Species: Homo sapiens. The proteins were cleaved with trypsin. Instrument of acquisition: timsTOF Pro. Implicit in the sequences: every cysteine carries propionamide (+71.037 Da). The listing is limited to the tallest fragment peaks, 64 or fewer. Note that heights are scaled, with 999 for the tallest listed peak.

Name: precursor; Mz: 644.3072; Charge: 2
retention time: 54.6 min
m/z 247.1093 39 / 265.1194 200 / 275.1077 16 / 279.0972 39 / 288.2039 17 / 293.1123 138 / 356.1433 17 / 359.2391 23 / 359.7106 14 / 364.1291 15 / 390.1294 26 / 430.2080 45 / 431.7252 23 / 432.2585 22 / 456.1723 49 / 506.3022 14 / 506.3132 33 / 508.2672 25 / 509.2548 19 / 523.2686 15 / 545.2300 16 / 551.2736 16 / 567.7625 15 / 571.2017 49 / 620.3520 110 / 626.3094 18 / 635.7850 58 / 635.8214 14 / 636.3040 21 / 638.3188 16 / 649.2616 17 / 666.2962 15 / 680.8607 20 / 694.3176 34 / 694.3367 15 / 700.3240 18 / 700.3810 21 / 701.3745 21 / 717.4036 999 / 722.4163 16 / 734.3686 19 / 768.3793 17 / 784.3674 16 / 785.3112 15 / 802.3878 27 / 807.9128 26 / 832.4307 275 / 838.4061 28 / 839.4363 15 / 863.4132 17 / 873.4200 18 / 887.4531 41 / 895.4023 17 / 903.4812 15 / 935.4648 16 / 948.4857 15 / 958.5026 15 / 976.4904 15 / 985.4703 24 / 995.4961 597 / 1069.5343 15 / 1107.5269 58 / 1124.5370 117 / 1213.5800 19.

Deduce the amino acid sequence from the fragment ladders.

The precursor at m/z 644.3072, charge 2+, has a neutral mass of 1286.600 Da.

Here is the y series, read from the C-terminus and starting from water plus a proton (19.018):
y2 288.2039: +269.1861 = a gap (could be L/I + R, in either order)
y3 359.2391: +71.0352 = A
y4 506.3132: +147.0741 = F
y5 620.3520: +114.0388 = N
y6 717.4036: +97.0516 = P
y7 832.4307: +115.0271 = D
y8 995.4961: +163.0654 = Y
y9 1124.5370: +129.0409 = E
Gap between the last y ion and the whole peptide (MH+): 163.07 = Y

b ions in order from the N-terminus, measured from a proton (1.007):
b2 293.1123: +292.1050 = a gap (could be E + Y, in either order)
b3 456.1723: +163.0600 = Y
b4 571.2017: +115.0294 = D

Result: YEYDPNFA<gap 269.1861>, incomplete where a mass is shown.

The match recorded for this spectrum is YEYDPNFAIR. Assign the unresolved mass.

269.1861 = IR (calculated 269.185)
Peptide mass: 1286.593 Da (calculated).

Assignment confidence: secure
Peak identities:
265.1194 → a2+
275.1077 → b2-H2O+
279.0972 → internal YD
288.2039 → y2+
293.1123 → b2+
359.2391 → y3+
430.2080 → internal PNFA
456.1723 → b3+
506.3132 → y4+
571.2017 → b4+
620.3520 → y5+
635.7850 → prec-NH3++
700.3810 → y6-NH3+
717.4036 → y6+
832.4307 → y7+
995.4961 → y8+
1124.5370 → y9+